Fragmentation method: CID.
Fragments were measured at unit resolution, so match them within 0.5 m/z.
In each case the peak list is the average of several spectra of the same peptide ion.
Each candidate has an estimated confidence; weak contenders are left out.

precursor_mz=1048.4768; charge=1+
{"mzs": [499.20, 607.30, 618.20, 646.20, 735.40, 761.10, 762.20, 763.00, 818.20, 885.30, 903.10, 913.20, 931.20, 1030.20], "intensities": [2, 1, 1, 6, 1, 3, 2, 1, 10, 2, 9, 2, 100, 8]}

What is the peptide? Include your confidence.
C(pyrocam)GLQGFDGIV
Chance of being right: 0.99

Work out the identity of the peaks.
646.20 b6; 761.10 b7; 762.20 b7 isotope; 818.20 b8; 903.10 a9; 931.20 b9

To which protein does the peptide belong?
Ketohexokinase (Khk, Q02974), residues 289 to 298.

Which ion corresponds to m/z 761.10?
m/z 761.10 is assigned as b7, that is, the first 7 residues (CGLQGFD), charge 1+.

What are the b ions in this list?
b6, b7, b8 and b9.